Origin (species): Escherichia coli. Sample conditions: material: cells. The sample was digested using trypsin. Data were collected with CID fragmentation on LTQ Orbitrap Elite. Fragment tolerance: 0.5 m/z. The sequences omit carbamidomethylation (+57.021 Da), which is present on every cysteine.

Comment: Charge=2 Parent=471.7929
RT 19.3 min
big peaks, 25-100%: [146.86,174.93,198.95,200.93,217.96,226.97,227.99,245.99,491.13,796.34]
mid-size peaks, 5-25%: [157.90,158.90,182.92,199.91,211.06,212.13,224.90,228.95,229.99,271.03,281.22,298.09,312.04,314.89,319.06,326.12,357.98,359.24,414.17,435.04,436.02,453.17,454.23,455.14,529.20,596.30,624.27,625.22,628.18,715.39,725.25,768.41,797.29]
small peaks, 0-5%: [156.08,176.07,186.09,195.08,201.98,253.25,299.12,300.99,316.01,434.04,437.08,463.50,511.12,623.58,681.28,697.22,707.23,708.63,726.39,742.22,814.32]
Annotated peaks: 146.86 = y1+, 217.96 = y2+, 319.06 = y3+, 529.20 = y5+, 628.18 = y6+, 158.90 = b2+, 624.27 = b6+, 725.25 = b7+, 796.34 = b8+, 200.93 = y2-NH3+, 300.99 = y3-H2O+, 298.09 = b3-NH3+, 707.23 = b7-H2O+, 697.22 = a7+, 314.89 = b3+ or y6++, 625.22 = b6+ isotope, 726.39 = b7+ isotope, 797.29 = b8+ isotope
Rank 1: SARVPITAK
Posterior probability: 99%
Lower-ranked matches: none close
Monoisotopic mass: 941.5658 Da
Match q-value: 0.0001
Observed mass: 941.571 Da
Order taken from the database: S1-A2, P5-I6